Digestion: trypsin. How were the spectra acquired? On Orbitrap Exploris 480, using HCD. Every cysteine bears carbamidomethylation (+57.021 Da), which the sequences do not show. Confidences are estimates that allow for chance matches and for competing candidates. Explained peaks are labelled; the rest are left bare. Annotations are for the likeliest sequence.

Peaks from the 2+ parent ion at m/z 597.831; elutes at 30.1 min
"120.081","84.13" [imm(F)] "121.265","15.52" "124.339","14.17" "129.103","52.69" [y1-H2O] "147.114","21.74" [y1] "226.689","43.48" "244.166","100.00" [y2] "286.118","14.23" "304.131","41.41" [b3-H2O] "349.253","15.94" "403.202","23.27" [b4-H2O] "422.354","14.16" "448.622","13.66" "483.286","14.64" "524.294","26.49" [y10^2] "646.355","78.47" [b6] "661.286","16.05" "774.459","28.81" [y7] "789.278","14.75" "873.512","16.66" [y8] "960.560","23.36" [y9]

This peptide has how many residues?
Residue count: 11.

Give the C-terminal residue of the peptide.
Lysine, symbol K.

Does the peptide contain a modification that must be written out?
None to report.

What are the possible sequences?
1. FSSVKPGTFPK	99%

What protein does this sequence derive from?
Histone acetyltransferase KAT6B (KAT6B, Q8WYB5), residues 80 to 90.

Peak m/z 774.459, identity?
m/z 774.459 is assigned as y7, that is, the last 7 residues (KPGTFPK), charge 1+.